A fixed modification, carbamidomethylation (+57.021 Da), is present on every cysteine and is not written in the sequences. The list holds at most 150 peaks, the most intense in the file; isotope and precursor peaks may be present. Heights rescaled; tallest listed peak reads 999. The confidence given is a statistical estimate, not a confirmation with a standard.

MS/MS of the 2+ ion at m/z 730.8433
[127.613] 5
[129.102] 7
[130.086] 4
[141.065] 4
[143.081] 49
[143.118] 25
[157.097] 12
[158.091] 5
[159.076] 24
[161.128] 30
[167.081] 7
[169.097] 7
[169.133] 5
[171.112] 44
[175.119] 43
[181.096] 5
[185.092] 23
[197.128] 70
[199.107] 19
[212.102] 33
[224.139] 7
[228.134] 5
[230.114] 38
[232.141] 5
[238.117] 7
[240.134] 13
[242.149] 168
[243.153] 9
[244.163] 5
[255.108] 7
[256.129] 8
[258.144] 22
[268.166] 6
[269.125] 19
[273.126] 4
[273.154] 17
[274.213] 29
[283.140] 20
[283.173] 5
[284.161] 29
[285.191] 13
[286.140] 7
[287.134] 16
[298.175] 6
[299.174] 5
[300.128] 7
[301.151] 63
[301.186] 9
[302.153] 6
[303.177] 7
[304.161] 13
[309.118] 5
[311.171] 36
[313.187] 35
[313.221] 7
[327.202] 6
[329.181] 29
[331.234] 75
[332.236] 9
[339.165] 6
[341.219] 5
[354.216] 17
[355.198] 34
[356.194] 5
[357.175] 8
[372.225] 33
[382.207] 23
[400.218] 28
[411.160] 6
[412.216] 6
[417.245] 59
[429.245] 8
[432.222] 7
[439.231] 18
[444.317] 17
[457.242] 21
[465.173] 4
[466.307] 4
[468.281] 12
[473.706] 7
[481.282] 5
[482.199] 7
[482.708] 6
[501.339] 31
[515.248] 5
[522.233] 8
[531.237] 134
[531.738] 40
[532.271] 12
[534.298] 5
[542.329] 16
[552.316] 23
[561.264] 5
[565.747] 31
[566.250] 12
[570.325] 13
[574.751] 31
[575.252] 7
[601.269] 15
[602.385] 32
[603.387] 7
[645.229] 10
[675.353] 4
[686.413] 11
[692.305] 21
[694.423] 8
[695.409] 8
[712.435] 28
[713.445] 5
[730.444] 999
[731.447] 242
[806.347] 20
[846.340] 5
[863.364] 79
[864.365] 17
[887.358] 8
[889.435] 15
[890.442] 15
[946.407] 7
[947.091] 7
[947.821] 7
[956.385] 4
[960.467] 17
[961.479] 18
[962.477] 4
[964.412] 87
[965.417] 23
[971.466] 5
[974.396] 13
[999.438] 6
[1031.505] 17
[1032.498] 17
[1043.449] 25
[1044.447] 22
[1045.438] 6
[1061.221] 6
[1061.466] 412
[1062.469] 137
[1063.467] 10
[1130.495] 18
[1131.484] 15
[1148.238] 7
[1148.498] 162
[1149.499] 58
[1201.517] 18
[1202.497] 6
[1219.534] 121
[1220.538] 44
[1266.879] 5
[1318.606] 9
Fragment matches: y1 (175.119) | y2 (304.161) | y3 (417.245) | y4 (532.271) | y5 (692.305) | y6 (806.347) | y7 (863.364) | y8 (964.412) | y8 2+ (482.708) | y9 (1061.466) | y9 2+ (531.237) | y10 (1148.498) | y10 2+ (574.751) | y11 (1219.534) | y12 (1318.606) | b2 (143.081) | b3 (242.149) | b4 (313.187) | b5 (400.218) | y1-NH3 (158.091) | y2-NH3 (287.134) | y4-NH3 (515.248) | y7-NH3 (846.340) | y8-H2O (946.407) | y8-H2O 2+ (473.706) | y9-H2O (1043.449) | y9-H2O 2+ (522.233) | y10-H2O (1130.495) | y10-H2O 2+ (565.747) | y11-H2O (1201.517) | y11-H2O 2+ (601.269) | b3-H2O (224.139) | b5-H2O (382.207) | a4 (285.191) | a5 (372.225) | int(AS-H2O) (141.065) | int(AV-CO) (143.118) | int(SP-CO) (157.097) | int(AS) (159.076) | int(SP-H2O) (167.081) | int(AV) (171.112) | int(PT-H2O) (181.096) | int(SP) (185.092) | int(PT) (199.107) | int(ASP-H2O) (238.117) | int(VAS-H2O) (240.134) | int(ASP) (256.129) | int(VAS) (258.144) | int(SPT) (286.140) | int(AVAS) (329.181) | int(VASP) (355.198) | int(ASPT) (357.175) | int(PTGNCD) (645.229) | b3 M+1 (243.153) | y9 2+ M+1 (531.738) | y10-H2O 2+ M+1 (566.250) | y10 2+ M+1 (575.252) | y7 M+1 (864.365) | y8 M+1 (965.417) | y9-H2O M+1 (1044.447) | y9 M+1 (1062.469) | y9 M+2 (1063.467) | y10 M+1 (1149.499) | y11 M+1 (1220.538)
Top candidate: AAVASPTGNCDLER
Certainty: 99%
Competing matches: none in contention
Modifications: only the fixed ones
Chemical formula: C58H97N19O23S
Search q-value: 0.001
Precursor neutral mass: 1459.672 Da

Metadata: Material from Homo sapiens was analysed. Sample details: strain: HEK 293 Jump In T-REx; material: cells; genotype: overexpression of strep-HA-tagged SLC15A3; treatment: doxycycline induction; dose: 1 µg/mL doxycycline; time: 24 h induction; medium: high-glucose DMEM with 10% FBS; extract: StrepTactin affinity purification. The sample was digested using trypsin. Run on Q Exactive, fragmented with HCD.